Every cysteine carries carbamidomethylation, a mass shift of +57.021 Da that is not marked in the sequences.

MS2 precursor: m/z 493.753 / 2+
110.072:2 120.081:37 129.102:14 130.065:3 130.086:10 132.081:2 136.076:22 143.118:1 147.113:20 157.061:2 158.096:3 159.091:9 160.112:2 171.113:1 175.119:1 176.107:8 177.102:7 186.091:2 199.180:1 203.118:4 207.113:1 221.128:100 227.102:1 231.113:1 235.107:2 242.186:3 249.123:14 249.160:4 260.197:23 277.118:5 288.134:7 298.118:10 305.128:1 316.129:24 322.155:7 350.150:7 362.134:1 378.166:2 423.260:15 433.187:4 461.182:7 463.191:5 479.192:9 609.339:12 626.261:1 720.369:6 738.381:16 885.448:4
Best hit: TFEWYLK (prob. 0.99)
Modified residues: none | Intensity explained: 86% | Backbone bonds with an ion: 6 of 6 | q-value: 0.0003 | Precursor neutral mass: 985.491 Da | Order not fixed by the main ion series: none
Matched peaks:
120.081 F immonium
129.102 y1-18
130.086 y1-17
136.076 Y immonium
147.113 y1
159.091 W immonium
221.128 a2
231.113 b2-18
242.186 y2-18
249.123 b2
260.197 y2
277.118 internal FE
288.134 internal EW-28
298.118 internal EW-18
316.129 internal EW
322.155 internal WY-28
350.150 internal WY
378.166 b3
423.260 y3
461.182 internal EWY-18
479.192 internal EWY
609.339 y4
626.261 internal FEWY
720.369 y5-18
738.381 y5
885.448 y6

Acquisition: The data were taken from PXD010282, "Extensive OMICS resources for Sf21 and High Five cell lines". The study's record names Spodoptera frugiperda and Trichoplusia ni. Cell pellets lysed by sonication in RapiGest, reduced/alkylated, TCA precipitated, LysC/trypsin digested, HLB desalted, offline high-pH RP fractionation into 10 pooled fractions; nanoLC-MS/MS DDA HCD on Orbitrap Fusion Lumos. Conditions of this sample: strain: Sf21; material: cells; extract: tryptic peptides, high pH reversed-phase prefractionated; method: MaxQuant Andromeda peak list, HCD FTMS. Digested with trypsin. Fragment m/z values are singly charged equivalents where a charge could be assigned, and as recorded otherwise.